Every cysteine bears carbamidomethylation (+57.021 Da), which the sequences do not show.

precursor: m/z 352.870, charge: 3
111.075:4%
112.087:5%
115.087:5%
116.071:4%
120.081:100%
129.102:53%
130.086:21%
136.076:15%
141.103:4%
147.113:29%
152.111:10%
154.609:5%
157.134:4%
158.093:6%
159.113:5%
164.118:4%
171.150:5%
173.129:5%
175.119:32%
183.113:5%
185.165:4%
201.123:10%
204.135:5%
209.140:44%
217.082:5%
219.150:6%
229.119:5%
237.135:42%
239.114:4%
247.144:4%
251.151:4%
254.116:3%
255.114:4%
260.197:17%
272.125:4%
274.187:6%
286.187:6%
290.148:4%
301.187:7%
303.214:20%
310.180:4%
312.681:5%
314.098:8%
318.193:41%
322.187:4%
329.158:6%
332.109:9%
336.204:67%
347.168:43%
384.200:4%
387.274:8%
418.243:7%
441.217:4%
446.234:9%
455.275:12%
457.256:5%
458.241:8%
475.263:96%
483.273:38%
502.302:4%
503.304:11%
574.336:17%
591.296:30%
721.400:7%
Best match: HVVFVGDRK, 0.99
Monoisotopic mass: 1055.5876 Da
Cleavages seen: 7 of 8
Observed mass: 1055.588 Da
Order not shown by the fragments: H1-V2
Annotated peaks: {"immonium F": 120.081, "y4+": 475.263, "b3+": 336.204, "y1-H2O+": 129.102, "a2+": 209.140, "b2+": 237.135, "b3-H2O+": 318.193, "b4+": 483.273, "y1+": 147.113, "y1-NH3+": 130.086, "y2+": 303.214, "y5+": 574.336, "a4+": 455.275, "y2++": 152.111, "y4-NH3+": 458.241, "y6+": 721.400, "y3+": 418.243, "int(VF-CO)": 219.150, "int(GDR)": 329.158, "y2-NH3+": 286.187, "immonium R-NH3": 112.087, "y4-H2O+": 457.256, "int(VGD)": 272.125, "int(VF)": 247.144}

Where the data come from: Organism of origin: Bombyx mori. Experimental condition: material: whole animal; time: egg, freshly laid (white); stage: egg. Protease: trypsin. Precursors were fragmented using HCD; instrument: Orbitrap Exploris 480.